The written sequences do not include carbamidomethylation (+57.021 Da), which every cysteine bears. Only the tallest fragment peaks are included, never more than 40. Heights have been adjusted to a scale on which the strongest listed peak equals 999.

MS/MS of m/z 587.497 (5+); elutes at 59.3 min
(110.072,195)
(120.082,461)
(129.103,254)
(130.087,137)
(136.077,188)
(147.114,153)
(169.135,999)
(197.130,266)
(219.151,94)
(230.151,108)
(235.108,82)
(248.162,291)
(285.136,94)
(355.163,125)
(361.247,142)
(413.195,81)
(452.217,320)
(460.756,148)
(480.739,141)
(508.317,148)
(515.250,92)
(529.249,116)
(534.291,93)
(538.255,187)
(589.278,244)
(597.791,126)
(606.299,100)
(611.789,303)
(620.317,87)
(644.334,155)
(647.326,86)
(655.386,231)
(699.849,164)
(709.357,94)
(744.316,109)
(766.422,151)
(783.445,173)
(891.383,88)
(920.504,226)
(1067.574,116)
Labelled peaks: 110.072 (imm H), 120.082 (imm F), 129.103 (y1-H2O), 130.087 (y1-NH3), 136.077 (imm Y), 147.114 (y1), 169.135 (a2), 197.130 (b2), 230.151 (y2-H2O), 248.162 (y2), 285.136 (FH internal), 355.163 (PAAD internal), 361.247 (y3), 413.195 (FHQ internal), 452.217 (PPAAD internal), 460.756 (y7²⁺), 508.317 (y4), 534.291 (y8²⁺), 589.278 (PPAADH internal), 620.317 (PAADHK internal), 644.334 (y10²⁺), 655.386 (y5), 699.849 (y11-H2O²⁺), 766.422 (y6-NH3), 783.445 (y6), 920.504 (y7), 1067.574 (y8)
Leading candidate: PVPPAADHKGWDFVEGYFHQFFLTK (0.90)
Molecular formula: C143H193N33O35; Bonds covered: 10 of 24; Protein: Matrix metalloproteinase-26 (MMP26, Q9NRE1); Residues the ladder does not order: P1-V2, P3-E15, G16-Y17

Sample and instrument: The sample was prepared from Homo sapiens. Fragmented by HCD.